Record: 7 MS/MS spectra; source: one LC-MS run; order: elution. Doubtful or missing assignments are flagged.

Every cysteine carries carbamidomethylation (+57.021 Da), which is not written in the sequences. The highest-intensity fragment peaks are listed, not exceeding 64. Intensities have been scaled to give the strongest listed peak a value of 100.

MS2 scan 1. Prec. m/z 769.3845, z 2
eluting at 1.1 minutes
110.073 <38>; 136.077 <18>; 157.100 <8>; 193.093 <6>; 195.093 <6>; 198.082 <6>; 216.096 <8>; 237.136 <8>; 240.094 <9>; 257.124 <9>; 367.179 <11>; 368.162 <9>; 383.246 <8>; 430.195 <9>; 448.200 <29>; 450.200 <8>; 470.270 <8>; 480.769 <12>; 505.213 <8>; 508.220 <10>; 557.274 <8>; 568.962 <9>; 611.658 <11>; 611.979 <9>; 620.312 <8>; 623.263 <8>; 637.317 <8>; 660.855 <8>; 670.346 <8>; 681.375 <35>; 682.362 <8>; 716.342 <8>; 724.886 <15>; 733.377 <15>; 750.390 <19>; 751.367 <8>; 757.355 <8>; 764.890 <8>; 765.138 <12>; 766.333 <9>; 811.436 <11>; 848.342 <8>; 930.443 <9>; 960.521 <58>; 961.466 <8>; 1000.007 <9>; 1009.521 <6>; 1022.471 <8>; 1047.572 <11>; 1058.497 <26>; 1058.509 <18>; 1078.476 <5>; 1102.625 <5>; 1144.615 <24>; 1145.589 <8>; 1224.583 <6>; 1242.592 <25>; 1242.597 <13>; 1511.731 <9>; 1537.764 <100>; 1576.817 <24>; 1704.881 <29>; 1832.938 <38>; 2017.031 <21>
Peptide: no reliable match

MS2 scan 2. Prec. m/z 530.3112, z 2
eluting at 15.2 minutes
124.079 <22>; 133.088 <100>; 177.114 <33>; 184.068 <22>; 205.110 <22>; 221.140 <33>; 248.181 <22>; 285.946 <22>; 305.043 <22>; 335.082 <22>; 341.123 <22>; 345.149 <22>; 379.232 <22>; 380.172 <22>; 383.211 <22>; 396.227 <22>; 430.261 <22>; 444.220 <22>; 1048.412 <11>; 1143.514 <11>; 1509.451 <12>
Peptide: no confident match

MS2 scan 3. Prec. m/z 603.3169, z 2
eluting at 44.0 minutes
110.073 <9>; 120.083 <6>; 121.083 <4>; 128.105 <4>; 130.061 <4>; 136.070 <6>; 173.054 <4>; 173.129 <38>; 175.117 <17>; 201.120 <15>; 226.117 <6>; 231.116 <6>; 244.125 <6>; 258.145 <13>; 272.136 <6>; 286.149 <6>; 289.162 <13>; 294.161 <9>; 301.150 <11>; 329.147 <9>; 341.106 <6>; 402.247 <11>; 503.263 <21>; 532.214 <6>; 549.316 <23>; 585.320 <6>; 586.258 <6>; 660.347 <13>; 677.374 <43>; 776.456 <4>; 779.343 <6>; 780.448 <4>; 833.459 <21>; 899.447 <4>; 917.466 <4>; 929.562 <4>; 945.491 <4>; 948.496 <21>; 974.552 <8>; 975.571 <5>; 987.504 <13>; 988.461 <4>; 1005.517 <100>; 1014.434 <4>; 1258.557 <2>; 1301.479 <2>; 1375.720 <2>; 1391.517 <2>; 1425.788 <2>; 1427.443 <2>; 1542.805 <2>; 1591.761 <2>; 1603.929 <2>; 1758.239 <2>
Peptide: no peptide assigned

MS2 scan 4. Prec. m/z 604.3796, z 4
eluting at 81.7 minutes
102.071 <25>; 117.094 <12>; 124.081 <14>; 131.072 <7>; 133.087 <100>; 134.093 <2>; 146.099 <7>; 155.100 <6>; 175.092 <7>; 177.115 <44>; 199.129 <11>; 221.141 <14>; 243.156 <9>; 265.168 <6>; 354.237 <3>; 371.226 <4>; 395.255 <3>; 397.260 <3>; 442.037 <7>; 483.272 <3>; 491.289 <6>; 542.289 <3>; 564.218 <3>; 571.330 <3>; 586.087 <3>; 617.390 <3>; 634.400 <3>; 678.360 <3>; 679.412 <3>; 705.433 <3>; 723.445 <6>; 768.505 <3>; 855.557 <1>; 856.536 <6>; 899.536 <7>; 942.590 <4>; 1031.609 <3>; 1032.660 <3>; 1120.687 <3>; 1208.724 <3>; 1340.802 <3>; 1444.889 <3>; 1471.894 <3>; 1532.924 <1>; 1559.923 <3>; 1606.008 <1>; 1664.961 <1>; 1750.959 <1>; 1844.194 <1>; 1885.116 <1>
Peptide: no reliable match

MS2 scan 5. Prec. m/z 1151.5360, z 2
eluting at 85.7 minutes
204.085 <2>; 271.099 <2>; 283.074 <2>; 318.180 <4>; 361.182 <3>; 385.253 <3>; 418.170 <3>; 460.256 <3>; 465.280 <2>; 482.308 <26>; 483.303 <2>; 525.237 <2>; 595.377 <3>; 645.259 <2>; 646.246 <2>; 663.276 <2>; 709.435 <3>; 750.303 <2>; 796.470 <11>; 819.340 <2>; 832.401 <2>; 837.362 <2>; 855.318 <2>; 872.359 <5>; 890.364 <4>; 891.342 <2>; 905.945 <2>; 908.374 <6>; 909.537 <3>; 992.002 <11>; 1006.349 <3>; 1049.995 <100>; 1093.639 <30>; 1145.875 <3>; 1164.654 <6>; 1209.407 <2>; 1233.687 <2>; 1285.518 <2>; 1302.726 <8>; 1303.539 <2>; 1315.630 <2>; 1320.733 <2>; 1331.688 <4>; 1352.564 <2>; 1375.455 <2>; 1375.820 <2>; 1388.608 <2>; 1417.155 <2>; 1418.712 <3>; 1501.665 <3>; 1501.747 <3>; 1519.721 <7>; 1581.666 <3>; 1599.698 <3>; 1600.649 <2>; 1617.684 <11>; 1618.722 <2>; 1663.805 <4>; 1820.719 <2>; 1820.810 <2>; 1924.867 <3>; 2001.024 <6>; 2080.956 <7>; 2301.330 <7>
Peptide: no peptide assigned

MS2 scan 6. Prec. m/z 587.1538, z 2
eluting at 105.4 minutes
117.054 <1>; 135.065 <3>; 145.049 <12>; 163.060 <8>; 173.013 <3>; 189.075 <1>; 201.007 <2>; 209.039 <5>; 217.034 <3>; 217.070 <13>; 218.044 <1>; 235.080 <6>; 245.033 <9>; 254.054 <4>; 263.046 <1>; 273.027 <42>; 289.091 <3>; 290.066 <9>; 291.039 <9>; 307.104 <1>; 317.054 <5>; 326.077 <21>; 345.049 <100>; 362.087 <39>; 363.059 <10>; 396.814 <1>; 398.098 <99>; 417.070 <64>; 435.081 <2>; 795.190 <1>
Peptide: not identified

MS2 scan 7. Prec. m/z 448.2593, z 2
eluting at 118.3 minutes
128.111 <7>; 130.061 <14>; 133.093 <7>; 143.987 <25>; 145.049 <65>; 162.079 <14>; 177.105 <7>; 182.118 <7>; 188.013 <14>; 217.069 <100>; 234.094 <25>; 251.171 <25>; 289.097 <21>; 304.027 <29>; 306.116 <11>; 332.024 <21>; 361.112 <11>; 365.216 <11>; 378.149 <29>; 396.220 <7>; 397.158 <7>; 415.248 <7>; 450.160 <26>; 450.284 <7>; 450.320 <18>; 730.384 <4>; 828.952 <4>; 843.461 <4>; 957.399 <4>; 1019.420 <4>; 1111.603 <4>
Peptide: none found

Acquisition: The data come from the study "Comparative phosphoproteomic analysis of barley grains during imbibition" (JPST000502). The sample: organism: Hordeum vulgare; strain: Golden Promise; material: embryo; extract: phosphopeptide enrichment (HAMMOC, titania). Proteins were digested with trypsin. The peptides were measured on TripleTOF 5600.